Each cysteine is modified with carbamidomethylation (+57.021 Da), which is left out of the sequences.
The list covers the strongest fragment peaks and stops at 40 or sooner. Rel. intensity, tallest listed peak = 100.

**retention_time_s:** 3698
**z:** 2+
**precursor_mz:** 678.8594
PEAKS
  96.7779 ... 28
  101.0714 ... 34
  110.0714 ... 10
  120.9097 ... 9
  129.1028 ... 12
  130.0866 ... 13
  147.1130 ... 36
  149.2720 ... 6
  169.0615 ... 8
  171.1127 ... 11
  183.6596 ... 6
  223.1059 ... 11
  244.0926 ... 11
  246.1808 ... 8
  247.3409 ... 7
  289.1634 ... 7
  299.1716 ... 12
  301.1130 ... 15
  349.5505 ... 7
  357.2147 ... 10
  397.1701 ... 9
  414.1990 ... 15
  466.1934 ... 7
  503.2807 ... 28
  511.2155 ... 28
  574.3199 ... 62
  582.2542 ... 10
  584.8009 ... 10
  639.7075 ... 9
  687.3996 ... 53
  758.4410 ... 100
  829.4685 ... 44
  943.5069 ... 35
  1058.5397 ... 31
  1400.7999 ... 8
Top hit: LGQDNAALAEQVK
Match confidence: very strong, 99%
Modifications: none | Share of listed intensity explained: 83% | Backbone bonds with an ion: 10 of 12 | Protein match: Protein TraB (traB, P41067) | Residues: 109-121 | Order not shown by the fragments: L1-G2, E10-Q11
Ion assignments: 147.1130 [y1+] | 246.1808 [y2+] | 503.2807 [y4+] | 574.3199 [y5+] | 687.3996 [y6+] | 758.4410 [y7+] | 829.4685 [y8+] | 943.5069 [y9+] | 1058.5397 [y10+] | 171.1127 [b2+] | 299.1716 [b3+] | 414.1990 [b4+] | 129.1028 [y1-H2O+] | 130.0866 [y1-NH3+] | 357.2147 [y3-NH3+] | 584.8009 [y11-H2O++] | 397.1701 [b4-NH3+] | 511.2155 [b5-NH3+] | 582.2542 [b6-NH3+] | 244.0926 [int. QD] | 301.1130 [int. GQD] | 101.0714 [Imm-Q]

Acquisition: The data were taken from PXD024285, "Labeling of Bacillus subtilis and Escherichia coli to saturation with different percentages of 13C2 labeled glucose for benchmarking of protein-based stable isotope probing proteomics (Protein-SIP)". The study's record names Escherichia coli and Bacillus subtilis subsp. subtilis 6051-HGW. Digestion: trypsin. Run on Q Exactive Plus, fragmented with HCD.